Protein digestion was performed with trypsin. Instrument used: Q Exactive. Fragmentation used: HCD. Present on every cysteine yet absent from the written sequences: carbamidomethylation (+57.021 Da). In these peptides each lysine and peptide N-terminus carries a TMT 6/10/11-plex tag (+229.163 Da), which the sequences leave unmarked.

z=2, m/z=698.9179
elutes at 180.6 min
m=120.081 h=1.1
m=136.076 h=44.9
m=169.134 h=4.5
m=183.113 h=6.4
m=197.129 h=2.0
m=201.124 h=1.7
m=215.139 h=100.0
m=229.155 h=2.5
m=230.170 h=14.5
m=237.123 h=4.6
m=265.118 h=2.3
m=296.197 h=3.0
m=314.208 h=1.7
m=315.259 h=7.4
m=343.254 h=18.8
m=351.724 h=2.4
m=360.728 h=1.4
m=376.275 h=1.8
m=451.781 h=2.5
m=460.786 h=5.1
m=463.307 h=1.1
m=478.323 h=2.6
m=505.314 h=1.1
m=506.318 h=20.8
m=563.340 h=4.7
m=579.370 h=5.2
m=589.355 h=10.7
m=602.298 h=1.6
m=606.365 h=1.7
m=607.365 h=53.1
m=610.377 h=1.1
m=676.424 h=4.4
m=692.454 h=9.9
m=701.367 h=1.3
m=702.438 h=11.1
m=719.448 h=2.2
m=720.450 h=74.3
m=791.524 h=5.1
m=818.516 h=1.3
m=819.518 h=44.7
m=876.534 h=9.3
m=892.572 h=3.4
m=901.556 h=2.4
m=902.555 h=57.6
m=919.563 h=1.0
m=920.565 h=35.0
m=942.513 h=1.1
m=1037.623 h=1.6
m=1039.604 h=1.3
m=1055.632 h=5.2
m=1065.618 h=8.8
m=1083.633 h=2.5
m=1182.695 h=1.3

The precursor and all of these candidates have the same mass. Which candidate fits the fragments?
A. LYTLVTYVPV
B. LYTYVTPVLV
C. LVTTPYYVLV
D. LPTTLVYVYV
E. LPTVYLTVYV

Which one? A, LYTLVTYVPV.

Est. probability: 0.99
Peak assignments: 136.076: immonium Y; 183.113: int. VT-H2O; 197.129: y2-H2O; 201.124: int. VT; 215.139: y2; 230.170: whole tag; 237.123: int. YT-CO; 265.118: int. YT; 296.197: y3-H2O; 314.208: y3; 315.259: a1; 343.254: b1; 478.323: a2; 506.318: b2; 579.370: a3; 589.355: b3-H2O; 607.365: b3; 692.454: a4; 702.438: b4-H2O; 720.450: b4; 791.524: a5; 819.518: b5; 892.572: a6; 902.555: b6-H2O; 920.565: b6; 1055.632: a7; 1065.618: b7-H2O; 1083.633: b7; 1182.695: b8